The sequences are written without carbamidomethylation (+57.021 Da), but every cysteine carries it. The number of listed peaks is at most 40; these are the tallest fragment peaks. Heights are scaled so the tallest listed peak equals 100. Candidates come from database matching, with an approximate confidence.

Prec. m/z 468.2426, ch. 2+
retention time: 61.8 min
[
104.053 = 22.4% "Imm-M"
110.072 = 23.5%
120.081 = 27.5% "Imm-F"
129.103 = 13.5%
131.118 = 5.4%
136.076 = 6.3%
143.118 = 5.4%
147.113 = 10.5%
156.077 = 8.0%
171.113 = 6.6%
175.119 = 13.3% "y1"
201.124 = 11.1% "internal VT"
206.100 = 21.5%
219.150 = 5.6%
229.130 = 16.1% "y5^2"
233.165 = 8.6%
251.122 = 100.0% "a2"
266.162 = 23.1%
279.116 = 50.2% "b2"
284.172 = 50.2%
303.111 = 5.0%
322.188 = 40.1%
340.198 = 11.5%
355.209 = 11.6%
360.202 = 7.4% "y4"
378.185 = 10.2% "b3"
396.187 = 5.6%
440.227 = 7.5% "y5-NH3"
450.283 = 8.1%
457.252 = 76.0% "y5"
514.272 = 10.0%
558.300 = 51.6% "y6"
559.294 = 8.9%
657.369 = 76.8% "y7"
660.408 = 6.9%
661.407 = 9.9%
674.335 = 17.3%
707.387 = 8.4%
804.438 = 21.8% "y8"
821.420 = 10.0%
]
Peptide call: MFVTPGAGR
Match confidence: 0.99
Modifications: none; Explained intensity: 59%; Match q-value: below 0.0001; Organism: Homo sapiens; Measured neutral mass: 934.471 Da

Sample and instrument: The analysed material came from Homo sapiens. The sample: material: brain tissue; clinical group: idiopathic Parkinson's disease. Enzyme used for proteolysis: trypsin. Acquisition: HCD on Q Exactive HF.